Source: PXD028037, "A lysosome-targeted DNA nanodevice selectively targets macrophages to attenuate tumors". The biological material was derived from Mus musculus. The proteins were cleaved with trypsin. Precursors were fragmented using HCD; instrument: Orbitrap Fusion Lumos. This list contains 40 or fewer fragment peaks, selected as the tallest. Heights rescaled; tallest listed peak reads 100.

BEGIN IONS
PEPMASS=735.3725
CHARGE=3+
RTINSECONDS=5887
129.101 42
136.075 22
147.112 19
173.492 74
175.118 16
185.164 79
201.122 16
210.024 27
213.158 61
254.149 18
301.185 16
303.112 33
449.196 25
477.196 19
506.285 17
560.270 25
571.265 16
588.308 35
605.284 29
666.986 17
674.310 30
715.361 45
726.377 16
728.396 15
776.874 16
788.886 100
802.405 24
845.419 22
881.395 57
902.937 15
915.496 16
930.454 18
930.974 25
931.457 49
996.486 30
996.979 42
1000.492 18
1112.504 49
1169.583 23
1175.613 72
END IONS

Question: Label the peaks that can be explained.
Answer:
- y1 +K, 147.112
- y5, 560.270
- y6 +N, 674.310
- y7 +K, 802.405
- y8 +I, 915.496
- y10 +PY, 1175.613
- y10^2, 588.308
- y15^2, 788.886
- y16^2 +I, 845.419
- y18^2 +GN, 930.974
- y19^2 +M, 996.486
- b2 +VL, 213.158
- y1-18, 129.101
- a2, 185.164
- MGN internal, 303.112
- imm(Y), 136.075

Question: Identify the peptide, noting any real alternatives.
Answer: VLMGNIGSGAEPYIKNPDSNK
Match confidence: confident

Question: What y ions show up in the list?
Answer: y1, y5, y6, y7, y8, y10, y15, y16, y18 and y19.

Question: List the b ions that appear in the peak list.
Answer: b2.

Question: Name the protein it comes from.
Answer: Dedicator of cytokinesis protein 10 (Dock10, Q8BZN6), residues 514 to 534.